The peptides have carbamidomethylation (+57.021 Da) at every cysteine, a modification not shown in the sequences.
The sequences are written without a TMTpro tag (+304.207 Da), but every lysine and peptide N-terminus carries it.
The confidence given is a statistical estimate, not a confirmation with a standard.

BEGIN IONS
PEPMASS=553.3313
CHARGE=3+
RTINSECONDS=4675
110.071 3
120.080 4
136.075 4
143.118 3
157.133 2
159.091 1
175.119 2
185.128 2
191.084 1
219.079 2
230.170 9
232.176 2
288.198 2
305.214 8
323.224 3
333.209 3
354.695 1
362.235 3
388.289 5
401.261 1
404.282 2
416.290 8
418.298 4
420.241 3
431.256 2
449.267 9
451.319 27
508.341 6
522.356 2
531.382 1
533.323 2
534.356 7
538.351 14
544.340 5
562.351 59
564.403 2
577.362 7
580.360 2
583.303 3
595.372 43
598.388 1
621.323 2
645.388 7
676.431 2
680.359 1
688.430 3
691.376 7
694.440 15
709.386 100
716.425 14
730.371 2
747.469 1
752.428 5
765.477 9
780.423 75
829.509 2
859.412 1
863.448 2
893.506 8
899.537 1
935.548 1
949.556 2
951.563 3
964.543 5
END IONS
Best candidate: GSIM(+15.99)ALAVGSK
Estimated confidence: confident
Mods: oxidation on M4
Monoisotopic mass: 1656.9730 Da
Precursor mass error: -0.5 ppm
Intensity explained: 82%
Backbone bonds with an ion: 10 of 10
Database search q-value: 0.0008
Organism: Mus musculus
Stretches of unproven order: none
Ions assigned: 157.133 int. AL-28; 185.128 int. AL; 191.084 int. M(+15.99)A-28; 219.079 int. M(+15.99)A; 305.214 tag ion; 362.235 b1; 431.256 b2-18; 449.267 b2; 451.319 y1; 534.356 a3; 538.351 y2; 544.340 b3-18; 562.351 b3; 577.362 y3-18; 595.372 y3; 645.388 b4-64; 676.431 y4-18; 691.376 b4-18; 694.440 y4; 709.386 b4; 716.425 b5-64; 747.469 y5-18; 752.428 a5; 765.477 y5; 780.423 b5; 829.509 b6-64; 893.506 b6; 964.543 b7

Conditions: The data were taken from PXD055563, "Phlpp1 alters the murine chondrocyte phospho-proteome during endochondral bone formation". Species: Mus musculus. Sample details: material: chondrocytes; extract: total protein (unenriched); fraction: 03. Proteolysis was carried out with trypsin. Recorded on Orbitrap Fusion Lumos.